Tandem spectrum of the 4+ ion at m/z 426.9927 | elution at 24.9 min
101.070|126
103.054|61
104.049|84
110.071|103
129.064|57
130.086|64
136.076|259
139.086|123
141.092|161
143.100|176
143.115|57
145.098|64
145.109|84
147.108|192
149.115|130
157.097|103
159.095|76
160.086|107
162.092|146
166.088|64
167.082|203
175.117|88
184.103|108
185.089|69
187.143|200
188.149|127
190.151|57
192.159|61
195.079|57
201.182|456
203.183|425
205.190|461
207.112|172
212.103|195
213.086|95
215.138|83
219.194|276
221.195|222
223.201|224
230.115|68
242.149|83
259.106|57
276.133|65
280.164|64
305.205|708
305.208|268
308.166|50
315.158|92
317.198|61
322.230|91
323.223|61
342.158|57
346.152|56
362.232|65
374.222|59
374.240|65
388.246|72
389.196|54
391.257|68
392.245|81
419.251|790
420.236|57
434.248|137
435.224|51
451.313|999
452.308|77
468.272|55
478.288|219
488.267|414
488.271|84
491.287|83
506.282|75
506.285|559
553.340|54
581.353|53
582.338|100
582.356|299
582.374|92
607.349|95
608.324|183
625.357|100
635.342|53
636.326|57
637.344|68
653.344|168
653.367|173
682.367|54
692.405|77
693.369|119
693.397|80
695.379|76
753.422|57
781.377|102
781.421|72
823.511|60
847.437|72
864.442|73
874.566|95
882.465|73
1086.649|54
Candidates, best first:
1. (+304.21)-NSFQTLQMK(+304.21)	0.99
Chemical formula: C61[13C]14H125N19[15N]2O21S
Calculated monoisotopic mass: 1703.9490 Da
Precursor mass error: -4.3 ppm
Matched intensity: 28%
Bonds covered: 7 of 8
Protein: Amine oxidase (AOC1, A0ABI7XRB1)
Protein positions: 532-540
Protein's organism: Felis catus
Observed mass: 1703.942 Da
Order not shown by the fragments: L6-Q7
Peak assignments: Imm-Q (101.07), a1 (391.26), b1 (419.25), y1 (451.31), a2 (478.29), b2-H2O (488.27), b2 (506.29), y2 (582.36), a3 (625.36), b3-H2O (635.34), b3-NH3 (636.33), b3 (653.37), y3-H2O (692.41), y3-NH3 (693.40), a4 (753.42), b4 (781.42), y4 (823.51), b5-H2O (864.44), b5 (882.47)

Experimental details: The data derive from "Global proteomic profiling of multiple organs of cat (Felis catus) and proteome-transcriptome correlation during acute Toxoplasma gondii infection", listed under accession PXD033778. Organism of origin: Felis catus. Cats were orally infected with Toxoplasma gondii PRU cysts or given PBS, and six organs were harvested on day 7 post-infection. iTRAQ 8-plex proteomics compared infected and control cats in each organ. Experimental condition: time: 7 days post-infection. The proteins were cleaved with trypsin. Instrument used: TripleTOF 5600.